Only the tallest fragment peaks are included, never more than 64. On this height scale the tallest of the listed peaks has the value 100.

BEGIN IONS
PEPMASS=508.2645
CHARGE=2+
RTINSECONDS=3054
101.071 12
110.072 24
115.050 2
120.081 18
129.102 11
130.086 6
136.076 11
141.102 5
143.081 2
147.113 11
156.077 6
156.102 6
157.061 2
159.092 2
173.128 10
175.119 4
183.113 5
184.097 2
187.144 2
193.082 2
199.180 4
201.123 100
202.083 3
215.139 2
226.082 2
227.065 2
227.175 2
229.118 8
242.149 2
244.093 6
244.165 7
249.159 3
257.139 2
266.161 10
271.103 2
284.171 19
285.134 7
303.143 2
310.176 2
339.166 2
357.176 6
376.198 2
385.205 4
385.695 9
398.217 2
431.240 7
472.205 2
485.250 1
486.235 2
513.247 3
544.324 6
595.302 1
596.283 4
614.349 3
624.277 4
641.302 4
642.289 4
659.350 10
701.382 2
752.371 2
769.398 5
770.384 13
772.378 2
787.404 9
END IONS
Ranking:
- DIQDLFHK, secure
Calculated monoisotopic mass: 1014.5134 Da; Precursor mass error: +1.0 ppm; Source protein: LD40489p (SF2, Q9V3W7); Location: 22-29; Taxon: Drosophila melanogaster; Measured neutral mass: 1014.514 Da; Residues whose order the peaks leave open: D1-I2
Fragment annotation:
147.11	y1
284.17	y2
431.24	y3
544.32	y4
659.35	y5
787.40	y6
229.12	b2
357.18	b3
472.21	b4
129.10	y1-H2O
130.09	y1-NH3
266.16	y2-H2O
769.40	y6-H2O
770.38	y6-NH3
385.21	y6-H2O^2
385.70	y6-NH3^2
339.17	b3-H2O
201.12	a2
242.15	internal IQ
244.09	internal QD
257.14	internal FH-CO
285.13	internal FH
398.22	internal LFH
513.25	internal DLFH
101.07	imm(Q)
110.07	imm(H)
120.08	imm(F)

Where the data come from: The sample comes from Drosophila melanogaster. The protein sample was treated with trypsin for digestion. Instrument = Q Exactive; fragmentation = HCD.